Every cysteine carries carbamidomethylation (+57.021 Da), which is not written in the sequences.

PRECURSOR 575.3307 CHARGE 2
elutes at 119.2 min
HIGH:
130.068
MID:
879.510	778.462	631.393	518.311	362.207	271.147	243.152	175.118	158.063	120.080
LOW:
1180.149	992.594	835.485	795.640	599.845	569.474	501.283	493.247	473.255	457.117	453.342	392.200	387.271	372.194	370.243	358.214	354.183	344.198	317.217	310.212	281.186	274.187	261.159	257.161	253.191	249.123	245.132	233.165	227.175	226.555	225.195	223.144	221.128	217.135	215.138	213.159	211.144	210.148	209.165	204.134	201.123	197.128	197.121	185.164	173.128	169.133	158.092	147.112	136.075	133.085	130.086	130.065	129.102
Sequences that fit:
  [Delta:H(2)C(2)]-MLTFLMLVR	probable, 90%
Mods: an acetaldehyde adduct on the N-terminus | Precursor mass error: +1.6 ppm | Matched intensity: 79% | Source protein: Cullin-associated NEDD8-dissociated protein 1 (CAND1, Q86VP6) | Residues: 1121-1129 | Organism: Homo sapiens | Precursor neutral mass: 1148.647 Da | Order taken from the database: none
Marked peaks:
120.080: immonium F
130.068: a1
158.063: b1
158.092: y1-NH3
175.118: y1
185.164: int LV-CO
197.128: int LT-H2O
213.159: int LV
215.138: int LT
217.135: int LM-CO
221.128: int TF-CO
233.165: int FL-CO
243.152: a2
245.132: int LM
249.123: int TF
257.161: y2-NH3
261.159: int FL
271.147: b2
274.187: y2
344.198: a3
354.183: b3-H2O
358.214: int LML
362.207: int LTF
370.243: y3-NH3
372.194: b3
387.271: y3
392.200: int FLM
493.247: int TFLM
501.283: y4-NH3
518.311: y4
631.393: y5
778.462: y6
879.510: y7
992.594: y8

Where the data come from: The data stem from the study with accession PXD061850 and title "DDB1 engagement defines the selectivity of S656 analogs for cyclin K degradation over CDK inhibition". Source organism: Homo sapiens. Experimental condition: strain: OCI-AML5; material: cells. The peptides come from proteins digested with trypsin. Spectra were recorded on Q Exactive HF using HCD fragmentation.